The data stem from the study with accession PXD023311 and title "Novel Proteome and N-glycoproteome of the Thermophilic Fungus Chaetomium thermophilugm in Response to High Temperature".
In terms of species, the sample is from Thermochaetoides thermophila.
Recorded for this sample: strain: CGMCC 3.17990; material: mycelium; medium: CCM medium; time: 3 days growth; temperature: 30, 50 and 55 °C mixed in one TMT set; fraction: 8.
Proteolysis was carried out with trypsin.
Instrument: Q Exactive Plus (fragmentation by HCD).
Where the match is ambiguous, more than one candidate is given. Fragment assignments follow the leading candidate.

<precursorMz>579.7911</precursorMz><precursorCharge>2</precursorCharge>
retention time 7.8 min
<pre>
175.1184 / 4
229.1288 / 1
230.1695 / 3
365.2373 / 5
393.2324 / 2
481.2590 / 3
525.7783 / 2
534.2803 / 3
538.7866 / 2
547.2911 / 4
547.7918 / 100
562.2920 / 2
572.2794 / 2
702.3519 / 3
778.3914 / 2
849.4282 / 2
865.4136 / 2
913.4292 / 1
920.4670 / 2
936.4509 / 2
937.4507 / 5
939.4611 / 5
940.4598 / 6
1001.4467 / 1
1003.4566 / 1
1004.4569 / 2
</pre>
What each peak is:
175.1184 → y1
562.2920 → y6
393.2324 → b1
913.4292 → b7
229.1288 → y2-NH3
702.3519 → y8-CH4SO
778.3914 → b6-CH4SO
849.4282 → b7-CH4SO
920.4670 → b8-CH4SO
365.2373 → a1
547.7918 → p-CH4SO^2+
230.1695 → tag ion
Likeliest peptide: (tmt)-YGM(ox)GTSAAR [0.90]
Modified residues: a TMT 6/10/11-plex tag on the N-terminus and oxidation on M3
Elemental formula: C45[13C]4H80N13[15N]O16S
Error: -2.2 ppm
Share of listed intensity explained: 76%
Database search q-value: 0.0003
Source protein: Pyruvate dehydrogenase E1 component subunit alpha, mitochondrial (CTHT_0069820, G0SHF3)
Observed mass: 1157.568 Da